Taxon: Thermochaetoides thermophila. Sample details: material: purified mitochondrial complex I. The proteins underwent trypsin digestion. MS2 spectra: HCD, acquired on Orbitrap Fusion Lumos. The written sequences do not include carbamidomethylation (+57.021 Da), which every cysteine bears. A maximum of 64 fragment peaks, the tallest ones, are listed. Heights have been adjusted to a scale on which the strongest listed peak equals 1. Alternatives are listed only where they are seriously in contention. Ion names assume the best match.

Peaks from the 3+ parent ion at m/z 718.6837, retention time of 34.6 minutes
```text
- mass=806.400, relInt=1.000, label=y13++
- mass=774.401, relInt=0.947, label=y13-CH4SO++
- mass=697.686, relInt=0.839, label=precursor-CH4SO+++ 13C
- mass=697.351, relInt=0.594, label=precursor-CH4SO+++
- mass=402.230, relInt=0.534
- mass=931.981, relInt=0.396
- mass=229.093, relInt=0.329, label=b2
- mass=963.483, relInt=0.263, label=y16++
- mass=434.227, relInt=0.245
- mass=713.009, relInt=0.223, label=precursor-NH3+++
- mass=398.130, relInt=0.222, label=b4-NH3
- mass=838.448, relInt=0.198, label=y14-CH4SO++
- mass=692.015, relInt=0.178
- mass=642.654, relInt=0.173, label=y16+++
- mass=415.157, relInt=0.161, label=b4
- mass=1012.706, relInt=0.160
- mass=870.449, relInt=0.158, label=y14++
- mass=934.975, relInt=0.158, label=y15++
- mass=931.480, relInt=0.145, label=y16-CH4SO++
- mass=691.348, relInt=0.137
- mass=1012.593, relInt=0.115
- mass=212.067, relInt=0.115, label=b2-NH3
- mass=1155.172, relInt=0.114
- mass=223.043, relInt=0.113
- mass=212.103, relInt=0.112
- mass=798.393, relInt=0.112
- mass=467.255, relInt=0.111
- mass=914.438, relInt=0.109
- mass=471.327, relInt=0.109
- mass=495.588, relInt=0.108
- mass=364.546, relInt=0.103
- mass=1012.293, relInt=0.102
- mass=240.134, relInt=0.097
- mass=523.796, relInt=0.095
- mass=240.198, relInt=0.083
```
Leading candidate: NNGEKPNITGFDM(+15.99)REFLR
Posterior probability: 90%
Close rivals: none close
Modified residues: oxidation on M13 | Theoretical neutral mass: 2153.0324 Da | Error: -1.4 ppm | Intensity explained: 64% | Backbone bonds with an ion: 4 of 17 | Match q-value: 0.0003 | Precursor neutral mass: 2153.029 Da | Stretches of unproven order: P6-R18